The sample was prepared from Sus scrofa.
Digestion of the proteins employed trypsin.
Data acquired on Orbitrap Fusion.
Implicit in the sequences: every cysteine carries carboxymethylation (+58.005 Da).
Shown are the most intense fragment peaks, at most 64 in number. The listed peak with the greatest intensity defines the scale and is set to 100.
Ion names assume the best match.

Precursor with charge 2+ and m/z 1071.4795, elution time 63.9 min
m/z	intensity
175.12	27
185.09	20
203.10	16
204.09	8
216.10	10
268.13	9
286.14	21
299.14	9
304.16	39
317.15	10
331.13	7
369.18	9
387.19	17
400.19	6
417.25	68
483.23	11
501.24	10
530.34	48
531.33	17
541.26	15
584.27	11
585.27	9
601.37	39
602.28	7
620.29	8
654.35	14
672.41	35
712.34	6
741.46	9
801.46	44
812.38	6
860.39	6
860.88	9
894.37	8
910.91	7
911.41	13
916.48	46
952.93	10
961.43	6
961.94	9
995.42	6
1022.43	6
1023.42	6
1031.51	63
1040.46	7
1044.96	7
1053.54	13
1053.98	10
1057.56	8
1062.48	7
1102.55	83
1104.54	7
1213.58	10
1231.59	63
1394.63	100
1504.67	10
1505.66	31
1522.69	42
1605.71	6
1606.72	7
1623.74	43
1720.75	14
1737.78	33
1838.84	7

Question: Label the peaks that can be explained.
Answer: 175.12 -> y1 +R | 304.16 -> y2 +E | 417.25 -> y3 +L | 530.34 -> y4 +L | 601.37 -> y5 +A | 672.41 -> y6 +A | 801.46 -> y7 +E | 916.48 -> y8 +D | 1031.51 -> y9 +D | 1102.55 -> y10 +A | 1231.59 -> y11 +E | 1394.63 -> y12 +M[+31.9898] | 1522.69 -> y13 +Q | 1623.74 -> y14 +T | 1737.78 -> y15 +N | 1838.84 -> y16 +T | 203.10 -> b2 +TT | 620.29 -> b6 | 1213.58 -> y11-H2O | 1504.67 -> y13-H2O | 1505.66 -> y13-NH3 | 1605.71 -> y14-H2O | 1606.72 -> y14-NH3 | 1720.75 -> y15-NH3 | 860.39 -> y15-H2O^2 | 860.88 -> y15-NH3^2 | 910.91 -> y16-H2O^2 | 911.41 -> y16-NH3^2 | 961.94 -> y17-NH3^2 | 185.09 -> b2-H2O | 286.14 -> b3-H2O | 387.19 -> b4-H2O | 501.24 -> b5-H2O | 602.28 -> b6-H2O | 894.37 -> b8-NH3 | 216.10 -> int. TN | 299.14 -> int. TTN-H2O | 317.15 -> int. TTN

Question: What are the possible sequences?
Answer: TTTTNTQM[+31.9898]EADDEAALLER
P(correct): 90%